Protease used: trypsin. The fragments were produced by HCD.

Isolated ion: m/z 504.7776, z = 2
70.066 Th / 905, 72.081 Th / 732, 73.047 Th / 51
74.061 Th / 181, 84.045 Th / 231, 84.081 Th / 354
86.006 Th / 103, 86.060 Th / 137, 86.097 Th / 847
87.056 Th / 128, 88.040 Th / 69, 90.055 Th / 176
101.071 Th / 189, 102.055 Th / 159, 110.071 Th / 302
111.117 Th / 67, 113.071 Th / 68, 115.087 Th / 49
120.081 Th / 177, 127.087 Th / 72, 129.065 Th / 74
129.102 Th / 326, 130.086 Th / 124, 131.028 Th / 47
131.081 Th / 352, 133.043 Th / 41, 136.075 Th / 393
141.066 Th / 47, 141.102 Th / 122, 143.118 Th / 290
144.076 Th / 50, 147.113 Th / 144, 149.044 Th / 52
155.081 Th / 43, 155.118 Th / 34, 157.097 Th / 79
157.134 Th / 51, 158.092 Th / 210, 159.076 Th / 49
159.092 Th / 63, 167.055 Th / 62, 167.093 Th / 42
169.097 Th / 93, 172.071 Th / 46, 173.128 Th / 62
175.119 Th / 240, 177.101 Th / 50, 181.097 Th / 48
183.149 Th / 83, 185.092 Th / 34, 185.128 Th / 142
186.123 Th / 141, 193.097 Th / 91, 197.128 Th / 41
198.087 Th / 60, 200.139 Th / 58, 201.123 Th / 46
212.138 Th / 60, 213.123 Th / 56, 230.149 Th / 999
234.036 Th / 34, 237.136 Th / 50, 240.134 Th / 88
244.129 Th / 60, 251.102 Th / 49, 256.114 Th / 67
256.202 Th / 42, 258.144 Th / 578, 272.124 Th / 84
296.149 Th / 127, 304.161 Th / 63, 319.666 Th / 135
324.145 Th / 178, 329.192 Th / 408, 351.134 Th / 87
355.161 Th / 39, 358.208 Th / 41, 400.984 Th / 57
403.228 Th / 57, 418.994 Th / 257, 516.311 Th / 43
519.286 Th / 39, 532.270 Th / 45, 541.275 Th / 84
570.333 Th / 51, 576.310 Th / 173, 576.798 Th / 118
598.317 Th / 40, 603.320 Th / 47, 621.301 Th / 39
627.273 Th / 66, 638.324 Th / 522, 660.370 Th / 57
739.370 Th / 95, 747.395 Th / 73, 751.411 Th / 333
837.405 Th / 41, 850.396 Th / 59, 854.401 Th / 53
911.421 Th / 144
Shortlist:
1. [+57.0215]-TVLPPDGPR	more likely than not
Neutral mass: 1007.541 Da
What each peak is:
- y1, 175.12
- y3, 329.19
- y5, 541.28
- y6, 638.32
- y6++, 319.67
- y7, 751.41
- b1, 159.08
- b2, 258.14
- y1-NH3, 158.09
- y6-NH3, 621.30
- b2-H2O, 240.13
- a1, 131.08
- a2, 230.15
- int GP-CO, 127.09
- int GP, 155.08
- imm. P, 70.07
- imm. V, 72.08
- imm. T, 74.06
- imm. L/I, 86.10
- imm. D, 88.04